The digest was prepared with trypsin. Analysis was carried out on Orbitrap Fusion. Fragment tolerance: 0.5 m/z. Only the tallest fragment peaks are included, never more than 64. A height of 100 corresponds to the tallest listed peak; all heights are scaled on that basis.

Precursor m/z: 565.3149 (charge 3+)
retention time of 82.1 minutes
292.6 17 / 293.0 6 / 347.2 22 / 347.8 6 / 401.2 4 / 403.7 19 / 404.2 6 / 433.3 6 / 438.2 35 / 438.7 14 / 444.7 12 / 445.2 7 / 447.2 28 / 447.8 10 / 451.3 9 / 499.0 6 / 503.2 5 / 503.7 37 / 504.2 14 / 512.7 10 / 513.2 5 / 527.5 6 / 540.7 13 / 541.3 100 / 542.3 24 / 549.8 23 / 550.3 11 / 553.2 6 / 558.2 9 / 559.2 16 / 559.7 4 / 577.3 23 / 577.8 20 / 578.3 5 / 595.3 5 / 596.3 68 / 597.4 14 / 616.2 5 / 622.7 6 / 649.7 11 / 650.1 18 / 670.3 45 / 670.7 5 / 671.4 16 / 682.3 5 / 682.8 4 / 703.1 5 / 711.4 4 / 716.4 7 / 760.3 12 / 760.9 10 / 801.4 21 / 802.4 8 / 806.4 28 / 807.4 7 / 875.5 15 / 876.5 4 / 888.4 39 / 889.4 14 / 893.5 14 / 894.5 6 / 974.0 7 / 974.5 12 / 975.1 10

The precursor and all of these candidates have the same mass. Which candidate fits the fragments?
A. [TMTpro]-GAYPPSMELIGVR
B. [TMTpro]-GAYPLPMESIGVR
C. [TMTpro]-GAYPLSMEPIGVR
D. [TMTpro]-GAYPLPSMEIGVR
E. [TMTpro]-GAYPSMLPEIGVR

The peptide is [TMTpro]-GAYPLSMEPIGVR (C). Tally of matched b and y ions: 4 for A, 6 for B, 11 for C, 6 for D and 5 for E.

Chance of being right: 0.99
Fragment matches: 401.2 y7++, 433.3 b2+, 438.2 b6-H2O++, 444.7 y8++, 447.2 b6++, 503.7 b7-H2O++, 512.7 b7++, 541.3 y5+, 542.3 y5+ isotope, 549.8 y10++, 577.3 b8++, 596.3 b3+, 597.4 b3+ isotope, 670.3 y6+, 682.3 b10++, 760.3 b12++, 801.4 y7+, 802.4 y7+ isotope, 806.4 b5+, 807.4 b5+ isotope, 875.5 b6-H2O+, 876.5 b6-H2O+ isotope, 888.4 y8+, 889.4 y8+ isotope, 893.5 b6+, 894.5 b6+ isotope